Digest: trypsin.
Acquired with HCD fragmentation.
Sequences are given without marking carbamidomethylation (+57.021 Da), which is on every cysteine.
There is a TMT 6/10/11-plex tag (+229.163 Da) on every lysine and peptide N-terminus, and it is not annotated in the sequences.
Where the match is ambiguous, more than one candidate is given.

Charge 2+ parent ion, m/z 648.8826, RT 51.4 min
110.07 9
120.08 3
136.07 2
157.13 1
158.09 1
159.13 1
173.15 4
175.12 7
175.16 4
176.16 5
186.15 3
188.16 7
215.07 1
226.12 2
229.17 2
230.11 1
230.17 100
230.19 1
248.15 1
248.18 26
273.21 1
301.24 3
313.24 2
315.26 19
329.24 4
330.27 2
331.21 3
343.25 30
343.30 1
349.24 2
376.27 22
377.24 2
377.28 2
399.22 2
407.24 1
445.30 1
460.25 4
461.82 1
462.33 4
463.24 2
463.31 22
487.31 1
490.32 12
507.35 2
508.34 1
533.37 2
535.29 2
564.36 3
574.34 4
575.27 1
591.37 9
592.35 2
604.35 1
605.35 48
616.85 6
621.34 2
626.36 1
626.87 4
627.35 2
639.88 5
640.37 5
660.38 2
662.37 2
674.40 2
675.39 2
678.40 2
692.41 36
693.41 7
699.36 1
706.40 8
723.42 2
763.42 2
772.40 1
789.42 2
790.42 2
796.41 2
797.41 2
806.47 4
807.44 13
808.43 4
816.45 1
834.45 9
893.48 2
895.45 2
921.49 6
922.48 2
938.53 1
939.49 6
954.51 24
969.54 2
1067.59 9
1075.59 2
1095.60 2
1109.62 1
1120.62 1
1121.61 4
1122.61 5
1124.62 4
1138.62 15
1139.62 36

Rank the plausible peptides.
{"LFDTQSK": "very high"}

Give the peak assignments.
376.27 is y1, 463.31 is y2, 591.37 is y3, 692.41 is y4, 807.44 is y5, 954.51 is y6, 343.25 is b1, 490.32 is b2, 605.35 is b3, 706.40 is b4, 834.45 is b5, 921.49 is b6, 445.30 is y2-18, 574.34 is y3-17, 674.40 is y4-18, 675.39 is y4-17, 789.42 is y5-18, 816.45 is b5-18, 315.26 is a1, 462.33 is a2, 678.40 is a4, 639.88 is precursor-18(2+), 640.37 is precursor-17(2+), 230.11 is int. TQ, 120.08 is imm F, 230.17 is intact tag

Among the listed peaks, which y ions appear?
y1, y2, y3, y4, y5 and y6.

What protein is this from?
WD repeat domain phosphoinositide-interacting protein 4 (WDR45, Q9Y484, Homo sapiens), residues 219 to 225 (not unique: other genes encoding it, 2).